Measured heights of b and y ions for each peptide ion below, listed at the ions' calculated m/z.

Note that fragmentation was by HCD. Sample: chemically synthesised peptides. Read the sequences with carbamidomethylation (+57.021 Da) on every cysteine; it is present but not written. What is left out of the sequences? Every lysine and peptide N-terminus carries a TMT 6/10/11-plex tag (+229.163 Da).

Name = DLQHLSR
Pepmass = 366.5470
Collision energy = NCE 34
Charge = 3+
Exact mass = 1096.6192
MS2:
[175.119, 43] "y1"
[256.651, 26] "y4^2"
[262.151, 49] "y2"
[345.197, 100] "b1"
[362.203, 4] "b4^2"
[375.235, 86] "y3"
[458.281, 55] "b2"
[512.294, 39] "y4"
[586.340, 54] "b3"
[640.353, 3] "y5"
[723.399, 3] "b4"
END

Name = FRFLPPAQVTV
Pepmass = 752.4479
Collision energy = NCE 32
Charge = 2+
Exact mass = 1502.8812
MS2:
[219.134, 14] "y2"
[318.202, 1] "y3"
[445.776, 7] "b5^2"
[494.303, 5] "b6^2"
[529.821, 9] "b7^2"
[533.340, 1] "b2"
[593.850, 100] "b8^2"
[614.351, 1] "y6"
[643.385, 50] "b9^2"
[680.408, 4] "b3"
[693.908, 27] "b10^2"
[711.404, 15] "y7"
[793.492, 15] "b4"
[890.545, 2] "b5"
[1058.635, 7] "b7"
[1186.693, 11] "b8"
[1285.762, 4] "b9"
END

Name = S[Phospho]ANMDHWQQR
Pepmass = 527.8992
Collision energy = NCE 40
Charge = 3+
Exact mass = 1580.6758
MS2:
[175.119, 71] "y1"
[303.178, 15] "y2"
[377.691, 27] "y5^2"
[397.169, 8] "b1"
[431.236, 55] "y3"
[435.204, 5] "y6^2"
[483.191, 10] "b6^2"
[500.725, 3] "y7^2"
[582.249, 30] "b3"
[617.315, 100] "y4"
[713.289, 7] "b4"
[754.374, 29] "y5"
[828.316, 18] "b5"
[869.401, 9] "y6"
END

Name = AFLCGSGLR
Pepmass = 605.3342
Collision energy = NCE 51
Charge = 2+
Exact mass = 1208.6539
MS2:
[175.119, 70] "y1"
[288.203, 4] "y2"
[301.207, 95] "b1"
[345.224, 6] "y3"
[432.257, 4] "y4"
[448.276, 100] "b2"
[455.234, 1] "y8^2"
[489.278, 7] "y5"
[561.360, 33] "b3"
[649.309, 5] "y6"
[721.390, 9] "b4"
[762.393, 2] "y7"
[778.412, 5] "b5"
[865.444, 2] "b6"
[909.461, 1] "y8"
END

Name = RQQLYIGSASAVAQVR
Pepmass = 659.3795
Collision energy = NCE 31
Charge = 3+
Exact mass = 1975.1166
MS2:
[175.119, 27] "y1"
[257.669, 4] "b2^2"
[274.187, 2] "y2"
[321.698, 7] "b3^2"
[378.240, 18] "b4^2"
[386.271, 2] "b1"
[402.246, 5] "y3"
[459.772, 73] "b5^2"
[473.283, 22] "y4"
[514.330, 4] "b2"
[516.314, 51] "b6^2"
[544.824, 33] "b7^2"
[572.352, 25] "y5"
[588.340, 40] "b8^2"
[623.859, 27] "b9^2"
[642.388, 4] "b3"
[643.389, 55] "y6"
[667.375, 31] "b10^2"
[667.875, 16] "y13^2"
[702.893, 33] "b11^2"
[730.421, 49] "y7"
[752.428, 27] "b12^2"
[755.473, 7] "b4"
[787.946, 16] "b13^2"
[801.458, 24] "y8"
[851.976, 20] "b14^2"
[888.490, 24] "y9"
[901.510, 24] "b15^2"
[918.536, 20] "b5"
[945.511, 100] "y10"
[1031.620, 5] "b6"
[1058.595, 27] "y11"
[1088.641, 7] "b7"
[1175.673, 2] "b8"
[1221.659, 11] "y12"
[1246.711, 4] "b9"
[1334.743, 4] "y13"
[1404.780, 2] "b11"
END

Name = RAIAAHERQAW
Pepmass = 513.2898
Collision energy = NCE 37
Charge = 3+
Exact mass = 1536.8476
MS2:
[193.639, 19] "b1^2"
[205.097, 38] "y1"
[276.134, 14] "y2"
[285.700, 10] "b3^2"
[321.218, 14] "b4^2"
[356.737, 19] "b5^2"
[386.271, 10] "b1"
[413.701, 48] "y6^2"
[425.266, 52] "b6^2"
[457.308, 10] "b2"
[489.788, 48] "b7^2"
[560.294, 43] "y4"
[567.838, 38] "b8^2"
[631.868, 14] "b9^2"
[641.430, 24] "b4"
[667.386, 10] "b10^2"
[689.337, 100] "y5"
[712.467, 52] "b5"
[826.395, 67] "y6"
[897.433, 43] "y7"
[968.470, 24] "y8"
END

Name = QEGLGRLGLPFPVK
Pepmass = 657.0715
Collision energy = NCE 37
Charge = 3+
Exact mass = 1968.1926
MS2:
[286.702, 25] "y3^2"
[358.229, 17] "b1"
[376.276, 42] "y1"
[435.753, 17] "b6^2"
[475.344, 8] "y2"
[487.271, 17] "b2"
[520.806, 8] "b8^2"
[572.397, 100] "y3"
[577.348, 17] "b9^2"
[625.875, 17] "b10^2"
[699.409, 25] "b11^2"
[719.465, 17] "y4"
[741.972, 33] "y12^2"
[797.469, 17] "b13^2"
[806.493, 33] "y13^2"
[816.518, 58] "y5"
[1153.689, 8] "b9"
END

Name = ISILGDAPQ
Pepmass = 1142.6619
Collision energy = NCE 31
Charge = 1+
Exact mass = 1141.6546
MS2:
[244.129, 10] "y2"
[343.254, 12] "b1"
[430.286, 17] "b2"
[543.370, 24] "b3"
[600.299, 1] "y6"
[656.454, 24] "b4"
[713.476, 8] "b5"
[828.503, 100] "b6"
[899.540, 42] "b7"
[996.593, 3] "b8"
END

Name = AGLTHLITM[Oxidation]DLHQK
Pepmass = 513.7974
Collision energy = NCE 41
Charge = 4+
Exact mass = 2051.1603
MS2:
[301.207, 7] "b1"
[321.200, 41] "y3^2"
[355.213, 70] "b5^2"
[358.229, 26] "b2"
[376.276, 59] "y1"
[377.742, 13] "y4^2"
[411.755, 31] "b6^2"
[435.256, 6] "y5^2"
[468.297, 8] "b7^2"
[471.313, 53] "b3"
[504.334, 94] "y2"
[508.773, 2] "y6^2"
[559.297, 6] "y7^2"
[572.361, 100] "b4"
[592.339, 1] "b9^2"
[615.839, 3] "y8^2"
[641.393, 34] "y3"
[649.852, 5] "b10^2"
[672.381, 2] "y9^2"
[709.419, 23] "b5"
[754.477, 7] "y4"
[822.503, 5] "b6"
[869.504, 8] "y5"
[935.588, 1] "b7"
END

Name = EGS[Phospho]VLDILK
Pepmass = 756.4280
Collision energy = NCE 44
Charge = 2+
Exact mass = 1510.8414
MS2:
[359.213, 49] "b1"
[376.276, 100] "y1"
[416.234, 32] "b2"
[489.360, 50] "y2"
[602.444, 55] "y3"
[717.471, 19] "y4"
[910.412, 4] "b6"
[929.623, 6] "y6"
END

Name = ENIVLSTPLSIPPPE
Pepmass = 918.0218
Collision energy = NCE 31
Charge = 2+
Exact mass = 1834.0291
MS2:
[245.113, 18] "y2"
[342.166, 34] "y3"
[439.219, 100] "y4"
[586.340, 4] "b3"
[685.408, 10] "b4"
[798.492, 11] "b5"
[885.524, 9] "b6"
[986.572, 15] "b7"
[1196.709, 3] "b9"
[1283.741, 8] "b10"
[1396.825, 5] "b11"
END

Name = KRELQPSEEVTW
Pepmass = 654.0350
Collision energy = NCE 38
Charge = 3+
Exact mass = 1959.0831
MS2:
[205.097, 67] "y1"
[306.145, 52] "y2"
[372.268, 2] "b2^2"
[436.790, 6] "b3^2"
[493.332, 6] "b4^2"
[557.361, 27] "b5^2"
[587.428, 2] "b1"
[605.887, 3] "b6^2"
[649.403, 13] "b7^2"
[713.925, 51] "b8^2"
[778.446, 100] "b9^2"
[827.980, 11] "b10^2"
[878.504, 3] "b11^2"
[1113.714, 3] "b5"
END

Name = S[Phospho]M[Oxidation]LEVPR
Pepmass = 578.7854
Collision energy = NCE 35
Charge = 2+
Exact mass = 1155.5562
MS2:
[175.119, 37] "y1"
[272.172, 85] "y2"
[371.240, 100] "y3"
[397.169, 32] "b1"
[500.283, 18] "y4"
[544.204, 3] "b2"
[613.367, 16] "y5"
[657.288, 7] "b3"
[760.402, 10] "y6"
[786.331, 24] "b4"
[885.399, 24] "b5"
END